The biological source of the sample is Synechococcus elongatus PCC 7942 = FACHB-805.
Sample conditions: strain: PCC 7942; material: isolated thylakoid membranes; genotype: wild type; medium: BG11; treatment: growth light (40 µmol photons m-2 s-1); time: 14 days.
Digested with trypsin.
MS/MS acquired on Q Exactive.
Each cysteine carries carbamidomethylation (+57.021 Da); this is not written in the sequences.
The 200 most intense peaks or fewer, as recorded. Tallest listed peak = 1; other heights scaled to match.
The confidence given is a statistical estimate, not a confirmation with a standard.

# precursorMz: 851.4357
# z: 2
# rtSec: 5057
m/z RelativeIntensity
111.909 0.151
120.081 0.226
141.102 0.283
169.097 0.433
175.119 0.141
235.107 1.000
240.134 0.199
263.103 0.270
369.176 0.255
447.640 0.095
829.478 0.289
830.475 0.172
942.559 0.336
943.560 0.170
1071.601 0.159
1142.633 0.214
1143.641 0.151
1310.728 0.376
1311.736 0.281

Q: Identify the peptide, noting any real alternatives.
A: DFEPAAEIAVELLER, secure

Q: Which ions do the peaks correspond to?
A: y1+ (175.119), y7+ (829.478), y8+ (942.559), y9+ (1071.601), y10+ (1142.633), y12+ (1310.728), b2+ (263.103), a2+ (235.107), int. PA-CO (141.102), int. PA (169.097), int. PAA (240.134), int. EPAA (369.176), F immonium (120.081), y7+ M+1 (830.475), y8+ M+1 (943.560), y10+ M+1 (1143.641), y12+ M+1 (1311.736)